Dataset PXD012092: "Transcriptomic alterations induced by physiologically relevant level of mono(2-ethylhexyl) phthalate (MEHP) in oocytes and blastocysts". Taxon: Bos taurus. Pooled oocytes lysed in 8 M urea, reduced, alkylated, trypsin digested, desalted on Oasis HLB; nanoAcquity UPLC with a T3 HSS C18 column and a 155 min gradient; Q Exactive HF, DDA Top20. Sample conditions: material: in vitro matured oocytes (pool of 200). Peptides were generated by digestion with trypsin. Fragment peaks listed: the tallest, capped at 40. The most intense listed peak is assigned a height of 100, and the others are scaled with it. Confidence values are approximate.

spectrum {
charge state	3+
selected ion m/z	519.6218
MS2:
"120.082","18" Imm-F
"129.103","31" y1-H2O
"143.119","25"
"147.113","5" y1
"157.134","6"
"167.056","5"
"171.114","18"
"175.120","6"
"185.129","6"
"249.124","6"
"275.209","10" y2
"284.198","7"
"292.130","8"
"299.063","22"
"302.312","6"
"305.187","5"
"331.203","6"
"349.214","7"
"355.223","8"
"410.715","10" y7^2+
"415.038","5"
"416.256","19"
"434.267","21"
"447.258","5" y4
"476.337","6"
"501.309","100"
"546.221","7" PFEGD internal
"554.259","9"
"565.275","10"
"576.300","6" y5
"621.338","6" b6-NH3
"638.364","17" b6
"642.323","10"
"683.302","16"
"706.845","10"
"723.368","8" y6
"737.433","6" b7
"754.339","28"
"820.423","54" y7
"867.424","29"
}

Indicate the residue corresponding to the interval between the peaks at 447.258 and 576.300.
Observed 129.042, residue mass 129.043, matched to glutamate (E).

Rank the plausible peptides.
LKGPQNVPFEGDKK (confident, 99%)

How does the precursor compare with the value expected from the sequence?
Calculated m/z: 519.6192; error: +5.0 ppm.